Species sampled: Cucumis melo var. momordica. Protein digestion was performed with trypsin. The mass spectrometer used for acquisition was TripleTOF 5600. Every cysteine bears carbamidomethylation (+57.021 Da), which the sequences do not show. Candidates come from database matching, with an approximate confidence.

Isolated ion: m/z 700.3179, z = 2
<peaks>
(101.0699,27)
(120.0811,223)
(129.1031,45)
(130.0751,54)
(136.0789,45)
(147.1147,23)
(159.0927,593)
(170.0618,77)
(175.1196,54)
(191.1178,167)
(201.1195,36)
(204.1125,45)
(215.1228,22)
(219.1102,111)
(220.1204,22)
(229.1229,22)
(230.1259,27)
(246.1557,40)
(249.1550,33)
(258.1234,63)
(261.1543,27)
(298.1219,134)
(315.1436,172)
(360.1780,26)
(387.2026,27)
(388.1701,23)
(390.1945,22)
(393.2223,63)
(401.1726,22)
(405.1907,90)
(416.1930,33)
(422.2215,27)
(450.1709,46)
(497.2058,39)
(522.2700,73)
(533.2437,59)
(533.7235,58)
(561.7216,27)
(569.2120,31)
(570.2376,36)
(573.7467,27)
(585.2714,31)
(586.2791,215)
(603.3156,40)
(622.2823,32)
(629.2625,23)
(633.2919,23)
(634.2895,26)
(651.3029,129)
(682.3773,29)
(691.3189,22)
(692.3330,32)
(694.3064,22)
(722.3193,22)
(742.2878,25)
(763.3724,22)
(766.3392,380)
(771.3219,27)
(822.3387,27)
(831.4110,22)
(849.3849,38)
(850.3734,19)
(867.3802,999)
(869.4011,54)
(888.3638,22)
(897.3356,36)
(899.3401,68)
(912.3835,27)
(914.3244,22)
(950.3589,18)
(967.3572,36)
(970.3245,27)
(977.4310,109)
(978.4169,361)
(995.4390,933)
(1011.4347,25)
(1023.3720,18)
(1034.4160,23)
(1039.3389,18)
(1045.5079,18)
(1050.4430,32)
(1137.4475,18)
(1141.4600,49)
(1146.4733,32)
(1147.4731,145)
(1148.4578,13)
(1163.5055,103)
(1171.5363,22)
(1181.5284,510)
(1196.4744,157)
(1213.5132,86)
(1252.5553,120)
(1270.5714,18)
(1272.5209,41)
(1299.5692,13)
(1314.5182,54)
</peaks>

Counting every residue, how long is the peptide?
The peptide is 11 residues long.

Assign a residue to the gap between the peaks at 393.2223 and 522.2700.
The residue mass of glutamate (E) is 129.0426, which matches the gap of 129.0477.

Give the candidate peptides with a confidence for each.
#1 FAWQTDEEFAR: 99%

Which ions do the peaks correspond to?
101.07 (immonium Q) | 120.08 (immonium F) | 159.09 (immonium W) | 175.12 (y1) | 191.12 (a2) | 219.11 (b2) | 230.13 (int. AW-CO) | 246.16 (y2) | 258.12 (int. AW) | 315.14 (int. WQ) | 393.22 (y3) | 405.19 (b3) | 416.19 (int. WQT) | 522.27 (y4) | 533.24 (b4) | 633.29 (y5-H2O) | 634.29 (b5) | 651.30 (y5) | 691.32 (precursor-H2O(2+)) | 766.34 (y6) | 849.38 (y7-H2O) | 850.37 (y7-NH3) | 867.38 (y7) | 977.43 (y8-H2O) | 978.42 (y8-NH3) | 995.44 (y8) | 1137.45 (b9-NH3) | 1163.51 (y9-H2O) | 1181.53 (y9) | 1252.56 (y10)

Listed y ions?
y1, y2, y3, y4, y5, y6, y7, y8, y9 and y10.

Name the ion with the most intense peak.
What appears at m/z 867.3802 is y7, namely the last 7 residues (TDEEFAR), charge 1+.